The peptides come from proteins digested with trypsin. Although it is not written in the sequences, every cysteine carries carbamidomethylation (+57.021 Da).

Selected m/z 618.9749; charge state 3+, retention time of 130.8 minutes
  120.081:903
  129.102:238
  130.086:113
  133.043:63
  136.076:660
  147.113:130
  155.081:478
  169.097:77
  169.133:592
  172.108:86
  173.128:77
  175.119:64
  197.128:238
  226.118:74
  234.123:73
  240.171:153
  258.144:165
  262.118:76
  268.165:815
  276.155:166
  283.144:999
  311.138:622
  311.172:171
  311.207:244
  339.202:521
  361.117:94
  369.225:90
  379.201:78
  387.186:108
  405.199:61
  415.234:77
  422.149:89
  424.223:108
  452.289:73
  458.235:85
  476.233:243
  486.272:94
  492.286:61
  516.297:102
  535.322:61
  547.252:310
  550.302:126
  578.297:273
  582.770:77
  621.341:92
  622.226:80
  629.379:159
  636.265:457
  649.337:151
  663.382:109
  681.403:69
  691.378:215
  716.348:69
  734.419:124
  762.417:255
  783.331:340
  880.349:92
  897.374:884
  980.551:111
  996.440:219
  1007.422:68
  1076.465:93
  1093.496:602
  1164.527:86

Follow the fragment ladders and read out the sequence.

Since the precursor at m/z 618.9749 has charge 3+, its neutral mass is 1853.903 Da.

y ladder, read from the C-terminal end, beginning with water plus a proton (19.018):
y1 147.113: +128.095 = K
y2 276.155: +129.042 = E
y3 405.199: +129.044 = E
y4 476.233: +71.034 = A
y5 636.265: +160.032 = C(+57.02)
y6 783.331: +147.066 = F
y7 897.374: +114.043 = N
y8 996.440: +99.066 = V
y9 1093.496: +97.056 = P
y10 1164.527: +71.031 = A
Delta mass, final y ion to intact peptide (MH+): 690.38 = a gap, left open

b ions: N-terminus first, starting mass one proton (1.007):
b2 311.138: +310.131 = a gap that fits F + Y (order open)
b3 424.223: +113.085 = L/I
b5 578.297: +154.074 = a gap that fits G + P (order open)
b6 691.378: +113.081 = L/I
b7 762.417: +71.039 = A

Sequence with mass gaps: <gap 310.131>L<gap 154.074>LAPVNFCAEEK. Read L as L or I.

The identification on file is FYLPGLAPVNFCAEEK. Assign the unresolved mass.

FY accounts for the 310.131 gap (calc. 310.132).
PG accounts for the 154.074 gap (calc. 154.074).
Peptide mass: 1853.902 Da (calculated).

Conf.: high
Peak annotations: y1 at 147.113, y2 at 276.155, y3 at 405.199, y4 at 476.233, y5 at 636.265, y6 at 783.331, y7 at 897.374, y8 at 996.440, y9 at 1093.496, y9++ at 547.252, y10 at 1164.527, y10++ at 582.770, y13++ at 716.348, b2 at 311.138, b3 at 424.223, b5 at 578.297, b6 at 691.378, b7 at 762.417, y1-H2O at 129.102, y1-NH3 at 130.086, y2-H2O at 258.144, y3-H2O at 387.186, y7-NH3 at 880.349, y9-NH3 at 1076.465, a2 at 283.144, a5 at 550.302, a6 at 663.382, a7 at 734.419, internal-PG at 155.081, internal-AP at 169.097, internal-PV-CO at 169.133, internal-PV at 197.128, internal-NF-CO at 234.123, internal-NF at 262.118, internal-LPG at 268.165, internal-PVN at 311.172, internal-PGLA at 339.202, internal-CAE at 361.117, internal-NFC at 422.149, internal-PVNF at 458.235, internal-PGLAPV at 535.322, imm(F) at 120.081, imm(C(cam)) at 133.043, imm(Y) at 136.076